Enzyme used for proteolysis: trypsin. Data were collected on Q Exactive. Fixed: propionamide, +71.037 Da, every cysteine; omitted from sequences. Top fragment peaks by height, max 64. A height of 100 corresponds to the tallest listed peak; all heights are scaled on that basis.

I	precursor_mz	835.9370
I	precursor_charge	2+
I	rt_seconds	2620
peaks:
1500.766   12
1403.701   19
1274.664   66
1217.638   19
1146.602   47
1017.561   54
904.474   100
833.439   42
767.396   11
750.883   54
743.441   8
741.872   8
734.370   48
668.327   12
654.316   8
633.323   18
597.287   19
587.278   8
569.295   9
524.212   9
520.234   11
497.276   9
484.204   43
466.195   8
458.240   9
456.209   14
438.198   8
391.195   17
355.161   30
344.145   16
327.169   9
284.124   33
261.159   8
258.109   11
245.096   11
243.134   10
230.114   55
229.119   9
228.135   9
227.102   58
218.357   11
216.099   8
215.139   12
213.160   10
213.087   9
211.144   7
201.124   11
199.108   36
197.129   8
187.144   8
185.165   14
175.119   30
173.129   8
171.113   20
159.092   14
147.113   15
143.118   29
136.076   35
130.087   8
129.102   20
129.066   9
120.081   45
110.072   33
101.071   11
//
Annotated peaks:
y8 904.47
y12 1274.66
int(PE) 227.10
y9 1017.56
y14++ 750.88
y6 734.37
y10 1146.60
int(PEGAE) 484.20
y7 833.44
int(PE-CO) 199.11
int(PEG) 284.12
y1 175.12
int(PEGA) 355.16
a2 143.12
b2 171.11
y13 1403.70
int(PEGAEI) 597.29
y11 1217.64
y5 633.32
y3 391.20
int(TL) 215.14
y14 1500.77
y4 520.23
int(GA-CO) 101.07
int(VT) 201.12
b8 767.40
int(EGA) 258.11
int(EI) 243.13
int(GA) 129.07
y14-H2O++ 741.87
int(VT-CO) 173.13
b7 654.32
int(TL-H2O) 197.13
int(TL-CO) 187.14
int(LP) 211.14
Top hit: GLPEGAEIAVTLESER
How sure: firm
Mods: none | Molecular formula: C71H119N19O27 | Calculated monoisotopic mass: 1669.8523 Da | Precursor error: +4.3 ppm | Backbone bonds with an ion: 13 of 15 | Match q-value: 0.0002 | Order taken from the database: G1-L2, S14-E15